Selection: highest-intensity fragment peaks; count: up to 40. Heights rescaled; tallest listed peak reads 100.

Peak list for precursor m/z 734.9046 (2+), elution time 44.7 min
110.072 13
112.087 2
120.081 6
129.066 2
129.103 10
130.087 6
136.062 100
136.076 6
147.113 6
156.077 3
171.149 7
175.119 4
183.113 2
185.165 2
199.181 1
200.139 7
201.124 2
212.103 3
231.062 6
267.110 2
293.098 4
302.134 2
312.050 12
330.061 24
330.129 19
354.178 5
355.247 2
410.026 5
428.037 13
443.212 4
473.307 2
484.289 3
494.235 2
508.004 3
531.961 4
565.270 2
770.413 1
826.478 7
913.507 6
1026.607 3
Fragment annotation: y1-H2O at 129.103; y1-NH3 at 130.087; y1 at 147.113; b2 at 231.062; a3 at 302.134; b3 at 330.129; b4 at 443.212; y4 at 473.307; y7 at 826.478; y8 at 913.507
Plausible peptides: {"DDVILSPQQVQVK": 0.99}
PTMs: none; Mass error: +0.9 ppm; Backbone bonds with an ion: 7 of 12; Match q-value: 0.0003; Observed mass: 1467.795 Da; Residues the ladder does not order: P7-Q9, V10-V12

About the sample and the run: Enzyme used for proteolysis: trypsin.